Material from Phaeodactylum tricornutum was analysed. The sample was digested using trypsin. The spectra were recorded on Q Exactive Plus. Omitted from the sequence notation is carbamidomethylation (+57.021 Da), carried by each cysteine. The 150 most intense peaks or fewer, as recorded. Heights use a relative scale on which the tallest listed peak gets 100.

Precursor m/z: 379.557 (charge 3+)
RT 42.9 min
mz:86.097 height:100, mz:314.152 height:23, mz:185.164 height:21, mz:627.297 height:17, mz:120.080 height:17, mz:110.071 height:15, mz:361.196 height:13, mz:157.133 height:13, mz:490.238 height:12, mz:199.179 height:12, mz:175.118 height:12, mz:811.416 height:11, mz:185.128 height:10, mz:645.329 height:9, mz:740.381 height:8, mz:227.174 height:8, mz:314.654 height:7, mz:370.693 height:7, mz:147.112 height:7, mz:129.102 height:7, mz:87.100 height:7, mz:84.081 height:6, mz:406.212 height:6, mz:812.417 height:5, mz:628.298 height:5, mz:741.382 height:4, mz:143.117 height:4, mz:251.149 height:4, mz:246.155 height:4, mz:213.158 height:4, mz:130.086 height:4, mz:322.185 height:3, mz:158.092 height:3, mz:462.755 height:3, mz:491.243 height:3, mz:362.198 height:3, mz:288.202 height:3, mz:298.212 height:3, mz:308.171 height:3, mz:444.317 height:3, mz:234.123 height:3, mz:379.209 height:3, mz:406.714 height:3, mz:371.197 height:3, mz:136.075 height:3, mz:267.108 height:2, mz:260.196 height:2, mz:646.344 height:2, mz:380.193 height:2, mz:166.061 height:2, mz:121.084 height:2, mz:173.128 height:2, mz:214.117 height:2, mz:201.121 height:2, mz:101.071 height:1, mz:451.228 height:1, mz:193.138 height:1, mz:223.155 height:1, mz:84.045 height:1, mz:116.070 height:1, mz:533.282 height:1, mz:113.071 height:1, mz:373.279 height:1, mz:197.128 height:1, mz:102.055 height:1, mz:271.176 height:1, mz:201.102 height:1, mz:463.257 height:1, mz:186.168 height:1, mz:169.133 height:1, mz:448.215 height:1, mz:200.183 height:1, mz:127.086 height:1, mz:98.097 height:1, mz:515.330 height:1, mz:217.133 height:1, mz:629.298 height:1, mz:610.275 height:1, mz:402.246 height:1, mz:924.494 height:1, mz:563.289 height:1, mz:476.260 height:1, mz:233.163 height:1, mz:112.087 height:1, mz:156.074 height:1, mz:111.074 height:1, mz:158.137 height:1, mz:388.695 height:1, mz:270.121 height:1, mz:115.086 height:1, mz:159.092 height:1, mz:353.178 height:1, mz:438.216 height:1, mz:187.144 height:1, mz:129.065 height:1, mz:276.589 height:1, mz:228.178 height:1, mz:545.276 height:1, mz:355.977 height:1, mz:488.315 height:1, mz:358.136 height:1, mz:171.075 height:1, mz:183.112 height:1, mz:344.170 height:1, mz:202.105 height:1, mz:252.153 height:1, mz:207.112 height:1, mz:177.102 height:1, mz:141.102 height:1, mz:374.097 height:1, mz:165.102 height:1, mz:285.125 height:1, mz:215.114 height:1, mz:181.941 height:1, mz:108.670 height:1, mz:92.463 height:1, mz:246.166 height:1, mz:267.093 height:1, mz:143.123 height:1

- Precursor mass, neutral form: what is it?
  1135.649 Da = 3 × (m/z − 1.00728).

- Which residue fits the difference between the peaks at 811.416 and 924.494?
  That is a gap of 113.078, so it matches leucine or isoleucine (L/I) (residue mass 113.084).

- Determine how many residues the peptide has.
  It contains 9 residues.

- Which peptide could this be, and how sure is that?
  VLLALHEWR
How sure: near certain

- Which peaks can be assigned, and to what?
  84.05 imm(E-H2O), 86.10 imm(L/I), 87.10 imm(L/I) iso1, 102.06 imm(E), 110.07 imm(H), 111.07 imm(H) iso1, 112.09 imm(R-NH3), 157.13 internal LA-CO, 158.09 y1-NH3, 158.14 internal LA-CO iso1, 159.09 imm(W), 175.12 y1, 185.13 internal LA, 185.16 a2, 186.17 a2 iso1, 199.18 internal LL-CO, 200.18 internal LL-CO iso1, 213.16 b2, 223.16 internal LH-CO, 227.17 internal LL, 228.18 internal LL iso1, 251.15 internal LH, 252.15 internal LH iso1, 267.11 internal HE, 298.21 internal LLA, 314.15 y4(2+), 314.65 y4(2+) iso1, 322.19 internal ALH, 344.17 y2-NH3, 361.20 y2, 362.20 y2 iso1, 370.69 y5(2+), 371.20 y5(2+) iso1, 380.19 internal LHE, 406.21 y6(2+), 406.71 y6(2+) iso1, 451.23 internal ALHE, 462.76 y7(2+), 463.26 y7(2+) iso1, 490.24 y3, 491.24 y3 iso1, 610.28 y4-NH3, 627.30 y4, 628.30 y4 iso1, 629.30 y4 iso2, 740.38 y5, 741.38 y5 iso1, 811.42 y6, 812.42 y6 iso1, 924.49 y7

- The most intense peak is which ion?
  The peak at m/z 86.097 comes from imm(L/I), that is, the immonium ion of leucine or isoleucine.

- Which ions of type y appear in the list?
  y1, y2, y3, y4, y5, y6 and y7.

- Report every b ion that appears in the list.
  b2.

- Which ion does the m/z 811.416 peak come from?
  The peak at m/z 811.416 is y6: the last 6 residues (ALHEWR), charge 1+.